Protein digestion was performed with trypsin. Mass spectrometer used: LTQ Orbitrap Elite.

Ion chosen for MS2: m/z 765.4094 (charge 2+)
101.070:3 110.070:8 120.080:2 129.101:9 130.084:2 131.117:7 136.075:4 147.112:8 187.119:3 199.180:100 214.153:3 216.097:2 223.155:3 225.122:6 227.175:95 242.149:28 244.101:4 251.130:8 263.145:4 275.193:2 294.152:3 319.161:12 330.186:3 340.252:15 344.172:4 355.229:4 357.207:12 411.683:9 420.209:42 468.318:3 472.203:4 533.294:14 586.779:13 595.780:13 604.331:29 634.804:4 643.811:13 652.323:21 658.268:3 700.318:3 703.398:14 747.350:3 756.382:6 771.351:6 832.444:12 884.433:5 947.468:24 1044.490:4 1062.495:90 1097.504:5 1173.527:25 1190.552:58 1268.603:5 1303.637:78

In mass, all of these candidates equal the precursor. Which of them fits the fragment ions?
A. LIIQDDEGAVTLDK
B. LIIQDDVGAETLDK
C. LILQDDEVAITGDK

C, LILQDDEVAITGDK.

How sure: 99%
Matched peaks: 101.07 imm(Q), 129.10 y1-H2O, 130.08 y1-NH3, 147.11 y1, 199.18 a2, 214.15 internal LQ-CO, 227.18 b2, 242.15 internal LQ, 319.16 y3, 420.21 y4, 468.32 b4, 472.20 internal LQDD, 533.29 y5, 586.78 y11-H2O++, 595.78 y11++, 604.33 y6, 643.81 y12-NH3++, 652.32 y12++, 703.40 y7, 832.44 y8, 947.47 y9, 1044.49 y10-H2O, 1062.50 y10, 1173.53 y11-NH3, 1190.55 y11, 1303.64 y12